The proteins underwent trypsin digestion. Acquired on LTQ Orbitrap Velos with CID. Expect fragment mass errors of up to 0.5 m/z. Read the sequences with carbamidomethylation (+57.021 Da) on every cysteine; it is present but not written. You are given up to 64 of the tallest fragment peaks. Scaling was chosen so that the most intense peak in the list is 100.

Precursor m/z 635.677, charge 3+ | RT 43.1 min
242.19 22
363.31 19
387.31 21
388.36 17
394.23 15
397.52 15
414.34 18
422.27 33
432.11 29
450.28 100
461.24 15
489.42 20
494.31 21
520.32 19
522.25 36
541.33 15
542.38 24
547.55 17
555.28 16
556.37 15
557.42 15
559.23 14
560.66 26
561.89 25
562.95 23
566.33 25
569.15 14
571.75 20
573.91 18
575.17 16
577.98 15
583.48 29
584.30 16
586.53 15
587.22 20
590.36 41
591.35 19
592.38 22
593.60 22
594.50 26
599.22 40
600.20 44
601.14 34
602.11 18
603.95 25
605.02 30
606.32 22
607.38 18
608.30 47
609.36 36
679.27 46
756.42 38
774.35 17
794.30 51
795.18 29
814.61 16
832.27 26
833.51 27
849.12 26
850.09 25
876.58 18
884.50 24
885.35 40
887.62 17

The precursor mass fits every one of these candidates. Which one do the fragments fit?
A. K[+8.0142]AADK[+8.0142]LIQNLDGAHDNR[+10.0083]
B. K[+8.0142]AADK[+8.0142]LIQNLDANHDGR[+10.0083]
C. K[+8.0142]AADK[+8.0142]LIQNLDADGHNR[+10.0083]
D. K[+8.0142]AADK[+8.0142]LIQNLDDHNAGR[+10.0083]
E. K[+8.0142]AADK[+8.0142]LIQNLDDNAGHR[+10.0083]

The answer is B. The number of matched b and y ions is 11 for A, 14 for B, 11 for C, 12 for D and 11 for E.

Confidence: 99%
Marked peaks:
y2: 242.19
b4: 394.23
y4: 494.31
y10++: 575.17
y16+++: 590.36
y5: 608.30
y6: 679.27
b7 or y13++: 756.42
y7: 794.30
y7 iso1: 795.18
b8: 884.50
y16++: 885.35